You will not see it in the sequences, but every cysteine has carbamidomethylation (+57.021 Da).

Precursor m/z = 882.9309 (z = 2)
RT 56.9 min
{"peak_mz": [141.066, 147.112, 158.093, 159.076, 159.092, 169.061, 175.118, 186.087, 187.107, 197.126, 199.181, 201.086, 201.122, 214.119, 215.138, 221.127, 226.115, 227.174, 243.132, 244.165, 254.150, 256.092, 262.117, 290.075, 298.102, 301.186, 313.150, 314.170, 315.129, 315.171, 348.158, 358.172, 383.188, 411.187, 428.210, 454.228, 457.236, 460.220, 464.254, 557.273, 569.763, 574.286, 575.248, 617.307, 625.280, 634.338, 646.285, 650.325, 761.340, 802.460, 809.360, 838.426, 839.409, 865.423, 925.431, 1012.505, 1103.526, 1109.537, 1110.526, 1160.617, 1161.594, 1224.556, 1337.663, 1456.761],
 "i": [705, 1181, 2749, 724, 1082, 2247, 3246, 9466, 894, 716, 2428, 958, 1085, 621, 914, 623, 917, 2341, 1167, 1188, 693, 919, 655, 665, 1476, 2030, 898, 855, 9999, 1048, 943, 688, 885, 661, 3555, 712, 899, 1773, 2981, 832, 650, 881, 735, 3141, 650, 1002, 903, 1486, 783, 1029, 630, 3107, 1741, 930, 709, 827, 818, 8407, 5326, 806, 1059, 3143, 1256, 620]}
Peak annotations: 147.11 y1, 158.09 a2, 159.09 imm. W, 169.06 b2-NH3, 186.09 b2, 199.18 LI-CO internal, 201.09 AE internal, 215.14 EL-CO internal, 227.17 LI internal, 243.13 EL internal, 244.17 y2, 298.10 b3-NH3, 301.19 y3, 314.17 AEL internal, 315.13 b3, 411.19 b4-NH3, 428.21 b4, 460.22 PSFQ internal, 464.25 y4, 625.28 FQWY internal, 650.33 y5, 809.36 PSFQWY internal, 1109.54 y9, 1224.56 y10, 1337.66 y11
ID: NAELIDPSFQWYGPK
Probability: 0.99
PTMs: none; Chemical formula: C83H117N19O24; Calculated monoisotopic mass: 1763.8519 Da; Error: -2.6 ppm; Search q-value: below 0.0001; From protein: Zona pellucida-binding protein 1 (ZPBP, Q9BS86); Species: Homo sapiens; Neutral mass: 1763.847 Da; Order not shown by the fragments: N1-A2, P7-Q10

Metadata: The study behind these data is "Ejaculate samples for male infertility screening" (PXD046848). Species: Homo sapiens. The sample: material: spermatozoa; clinical group: healthy normozoospermic fertile. Digestion was done with trypsin. Analysis was carried out on Q Exactive HF.